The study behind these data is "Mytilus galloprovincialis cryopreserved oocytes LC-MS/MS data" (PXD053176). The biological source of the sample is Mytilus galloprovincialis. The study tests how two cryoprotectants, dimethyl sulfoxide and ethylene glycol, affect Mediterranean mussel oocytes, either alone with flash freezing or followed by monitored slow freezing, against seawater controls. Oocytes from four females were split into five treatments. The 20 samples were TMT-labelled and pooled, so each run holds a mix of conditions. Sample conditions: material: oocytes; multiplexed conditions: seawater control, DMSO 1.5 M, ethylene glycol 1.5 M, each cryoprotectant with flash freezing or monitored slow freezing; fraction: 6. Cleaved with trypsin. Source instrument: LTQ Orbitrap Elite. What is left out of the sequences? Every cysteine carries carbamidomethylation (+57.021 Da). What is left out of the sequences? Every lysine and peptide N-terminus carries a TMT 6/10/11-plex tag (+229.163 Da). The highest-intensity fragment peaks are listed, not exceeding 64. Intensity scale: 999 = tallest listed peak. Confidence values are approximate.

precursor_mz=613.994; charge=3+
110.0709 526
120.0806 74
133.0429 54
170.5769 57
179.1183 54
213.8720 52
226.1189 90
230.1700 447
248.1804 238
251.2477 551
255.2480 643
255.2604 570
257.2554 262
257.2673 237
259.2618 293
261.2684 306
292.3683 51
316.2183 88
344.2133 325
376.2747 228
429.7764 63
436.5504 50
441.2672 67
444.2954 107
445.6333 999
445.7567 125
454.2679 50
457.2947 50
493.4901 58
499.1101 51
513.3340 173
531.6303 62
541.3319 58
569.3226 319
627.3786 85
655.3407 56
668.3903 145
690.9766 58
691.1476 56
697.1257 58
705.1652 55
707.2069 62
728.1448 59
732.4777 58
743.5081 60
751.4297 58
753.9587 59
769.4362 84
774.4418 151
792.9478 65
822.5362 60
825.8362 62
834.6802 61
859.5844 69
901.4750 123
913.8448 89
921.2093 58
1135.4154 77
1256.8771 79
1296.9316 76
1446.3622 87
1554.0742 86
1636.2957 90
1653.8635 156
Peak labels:
imm. H: 110.0709
imm. F: 120.0806
imm. C(cam): 133.0429
tag ion: 230.1700
a1: 316.2183
b1: 344.2133
y1: 376.2747
b2: 441.2672
y2: 513.3340
a3: 541.3319
b3: 569.3226
y3: 627.3786
b4: 668.3903
b5-H2O: 751.4297
b5: 769.4362
y4: 774.4418
Match: NPQVTCHFNHK
ID confidence: confident
Modifications: only the fixed ones
Molecular formula: C75[13C]8H128N22[15N]2O21S
Bonds covered: 9 of 10
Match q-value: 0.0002
Precursor neutral mass: 1838.960 Da
Stretches of unproven order: C6-H7